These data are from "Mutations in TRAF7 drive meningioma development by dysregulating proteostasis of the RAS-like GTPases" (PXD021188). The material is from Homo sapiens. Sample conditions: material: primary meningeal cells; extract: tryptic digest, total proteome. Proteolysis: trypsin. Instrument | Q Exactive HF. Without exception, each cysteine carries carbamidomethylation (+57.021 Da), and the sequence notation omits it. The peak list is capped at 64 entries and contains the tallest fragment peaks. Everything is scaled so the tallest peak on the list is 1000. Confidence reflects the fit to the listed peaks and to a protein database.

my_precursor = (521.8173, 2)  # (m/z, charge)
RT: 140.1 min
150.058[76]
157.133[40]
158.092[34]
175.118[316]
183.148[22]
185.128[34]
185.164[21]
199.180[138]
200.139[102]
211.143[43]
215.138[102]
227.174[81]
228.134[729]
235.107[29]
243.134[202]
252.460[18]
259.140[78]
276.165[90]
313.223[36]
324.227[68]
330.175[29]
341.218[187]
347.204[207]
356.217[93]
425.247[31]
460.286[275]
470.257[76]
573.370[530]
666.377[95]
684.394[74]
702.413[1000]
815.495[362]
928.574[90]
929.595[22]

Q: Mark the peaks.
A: 702.41 y6 | 228.13 b2 | 573.37 y5 | 815.50 y7 | 243.13 LE internal | 341.22 b3 | 199.18 LL-CO internal | 215.14 LE-CO internal | 200.14 a2 | 356.22 LLE internal | 928.57 y8 | 227.17 LL internal | 470.26 b4 | 313.22 a3

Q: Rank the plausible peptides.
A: NLLEKVAQK, 0.98

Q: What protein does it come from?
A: Testis-expressed protein 30 (TEX30, Q5JUR7), residues 169 to 177.